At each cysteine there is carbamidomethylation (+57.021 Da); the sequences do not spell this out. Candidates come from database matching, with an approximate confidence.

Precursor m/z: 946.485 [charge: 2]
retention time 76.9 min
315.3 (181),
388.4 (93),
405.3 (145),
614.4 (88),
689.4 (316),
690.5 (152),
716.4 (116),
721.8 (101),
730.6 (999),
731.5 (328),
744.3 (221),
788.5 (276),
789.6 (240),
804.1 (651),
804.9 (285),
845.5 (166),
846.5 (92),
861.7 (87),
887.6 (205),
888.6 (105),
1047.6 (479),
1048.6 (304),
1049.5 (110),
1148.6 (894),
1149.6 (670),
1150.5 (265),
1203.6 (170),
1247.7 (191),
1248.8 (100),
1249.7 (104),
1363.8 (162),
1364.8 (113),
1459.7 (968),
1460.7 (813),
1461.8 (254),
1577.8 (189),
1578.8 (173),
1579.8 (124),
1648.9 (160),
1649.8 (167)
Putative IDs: {"GIDFPDVTCVVNFIAPK": "high, 99%"}
Modified residues: only the fixed ones
Elemental formula: C87H134N20O25S
Theoretical neutral mass: 1890.9550 Da
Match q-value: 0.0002
From protein: RNA helicase (TCDM_06371, V5BL56)
Position in protein: 432-448
Order not shown by the fragments: G1-I2, P5-D6, N12-I14, P16-K17
Fragment matches: {"y3": 315.3, "a4": 405.3, "y6": 689.4, "y6 iso1": 690.5, "a7": 716.4, "y13^2": 730.6, "b7": 744.3, "y7": 788.5, "y14^2": 804.1, "b8": 845.5, "b8 iso1": 846.5, "y15^2": 861.7, "y8": 887.6, "y8 iso1": 888.6, "y9": 1047.6, "y9 iso1": 1048.6, "y10": 1148.6, "y10 iso1": 1149.6, "b11": 1203.6, "y11": 1247.7, "y11 iso1": 1248.8, "y13": 1459.7, "y13 iso1": 1460.7, "b14": 1577.8, "b14 iso1": 1578.8, "b15": 1648.9, "b15 iso1": 1649.8}

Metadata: Sample: Trypanosoma cruzi Dm28c. Sample conditions: strain: Dm28c; genotype: wild type. Proteins were subjected to digestion with trypsin. Instrument | LTQ Orbitrap XL ETD. Fragments were measured at unit resolution, so match them within 0.5 m/z.